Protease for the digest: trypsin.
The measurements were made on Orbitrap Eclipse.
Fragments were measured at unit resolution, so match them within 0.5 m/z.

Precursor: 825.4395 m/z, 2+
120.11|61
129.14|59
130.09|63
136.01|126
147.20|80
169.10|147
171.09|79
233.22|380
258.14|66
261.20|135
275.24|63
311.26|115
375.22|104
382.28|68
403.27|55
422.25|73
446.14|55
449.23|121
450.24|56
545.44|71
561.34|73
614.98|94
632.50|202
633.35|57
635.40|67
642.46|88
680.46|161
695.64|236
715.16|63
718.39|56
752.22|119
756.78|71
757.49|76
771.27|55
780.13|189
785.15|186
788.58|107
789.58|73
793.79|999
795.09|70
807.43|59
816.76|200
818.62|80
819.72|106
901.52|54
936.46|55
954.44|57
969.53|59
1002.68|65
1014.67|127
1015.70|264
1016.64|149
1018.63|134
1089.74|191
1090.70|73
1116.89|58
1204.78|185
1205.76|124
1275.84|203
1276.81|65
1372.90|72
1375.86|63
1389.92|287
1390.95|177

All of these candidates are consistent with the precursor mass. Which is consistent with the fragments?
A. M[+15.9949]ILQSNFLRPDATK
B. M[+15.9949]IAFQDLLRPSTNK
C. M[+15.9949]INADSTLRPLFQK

(C)
Matched fragment ions of the b and y series: 6 for A, 6 for B and 21 for C.

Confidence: 99%
Fragment annotation: 129.14 is y1-H2O, 130.09 is y1-NH3, 147.20 is y1, 233.22 is a2, 261.20 is b2, 275.24 is y2, 375.22 is b3, 422.25 is y3, 545.44 is y9++, 561.34 is b5, 614.98 is b11++, 632.50 is y5, 633.35 is y5 isotope, 695.64 is y12++, 752.22 is y13++, 788.58 is y6, 816.76 is precursor-H2O++, 901.52 is y7, 1002.68 is y8, 1018.63 is b9, 1089.74 is y9, 1090.70 is y9 isotope, 1204.78 is y10, 1205.76 is y10 isotope, 1275.84 is y11, 1276.81 is y11 isotope, 1372.90 is y12-NH3, 1375.86 is b12, 1389.92 is y12, 1390.95 is y12 isotope